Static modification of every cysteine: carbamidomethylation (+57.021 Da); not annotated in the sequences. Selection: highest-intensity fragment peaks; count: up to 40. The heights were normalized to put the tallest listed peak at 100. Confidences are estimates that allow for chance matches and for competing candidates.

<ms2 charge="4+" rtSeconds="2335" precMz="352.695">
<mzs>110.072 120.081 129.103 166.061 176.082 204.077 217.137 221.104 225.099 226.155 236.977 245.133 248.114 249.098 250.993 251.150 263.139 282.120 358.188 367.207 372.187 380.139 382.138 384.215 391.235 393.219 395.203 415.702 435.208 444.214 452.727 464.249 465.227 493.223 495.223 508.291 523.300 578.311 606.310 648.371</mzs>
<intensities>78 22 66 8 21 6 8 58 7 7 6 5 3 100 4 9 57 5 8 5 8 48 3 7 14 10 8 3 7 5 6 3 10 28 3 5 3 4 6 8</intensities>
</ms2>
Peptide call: QHMLIHSGIKPF
Probability: 0.90
PTMs: none; Theoretical neutral mass: 1406.7493 Da; Explained intensity: 67%; Backbone bonds with an ion: 5 of 11; From protein: Zinc finger and BTB domain-containing protein 44 (ZBTB44, Q8NCP5); Species: Homo sapiens; Residues whose order the peaks leave open: Q1-I5, S7-G8, P11-F12
Peak assignments: 110.072 = H immonium; 120.081 = F immonium; 217.137 = ML-CO internal; 225.099 = HS internal; 226.155 = KP internal; 245.133 = ML internal; 248.114 = b2-H2O+; 249.098 = b2-NH3+; 251.150 = IH internal; 263.139 = y2+; 282.120 = HSG internal; 372.187 = b6-NH3++; 380.139 = b3-NH3+; 384.215 = y7-H2O++; 391.235 = y3+; 393.219 = y7++; 395.203 = IHSG internal; 415.702 = b7-NH3++; 444.214 = b8-NH3++; 452.727 = b8++; 493.223 = b4-NH3+; 606.310 = b5-NH3+; 648.371 = y6+

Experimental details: Sample origin: Homo sapiens. Fragmented using HCD.